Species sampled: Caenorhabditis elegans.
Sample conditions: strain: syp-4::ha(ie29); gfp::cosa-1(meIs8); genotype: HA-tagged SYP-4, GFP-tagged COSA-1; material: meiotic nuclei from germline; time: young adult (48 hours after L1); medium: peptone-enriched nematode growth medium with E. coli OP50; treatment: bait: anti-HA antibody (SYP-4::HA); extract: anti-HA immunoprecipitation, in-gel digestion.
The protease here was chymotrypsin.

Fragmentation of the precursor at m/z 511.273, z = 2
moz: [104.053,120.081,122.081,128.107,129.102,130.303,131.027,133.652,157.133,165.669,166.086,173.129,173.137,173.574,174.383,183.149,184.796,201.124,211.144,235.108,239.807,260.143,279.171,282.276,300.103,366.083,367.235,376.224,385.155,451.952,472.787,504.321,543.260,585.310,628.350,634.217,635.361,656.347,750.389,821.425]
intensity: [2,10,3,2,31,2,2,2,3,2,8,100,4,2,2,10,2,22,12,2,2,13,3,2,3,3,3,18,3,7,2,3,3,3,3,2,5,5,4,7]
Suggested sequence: SLADMKPIF
Probability: 0.99
Runners-up: -
Modifications: none | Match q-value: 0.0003 | Organism: Caenorhabditis elegans | Precursor neutral mass: 1020.531 Da | Order not shown by the fragments: S1-L2
Marked peaks: 104.053 -> immonium M | 120.081 -> immonium F | 166.086 -> y1 | 173.129 -> a2 | 183.149 -> internal PI-CO | 201.124 -> b2 | 211.144 -> internal PI | 260.143 -> internal MK | 279.171 -> y2 | 376.224 -> y3 | 504.321 -> y4 | 635.361 -> y5 | 750.389 -> y6 | 821.425 -> y7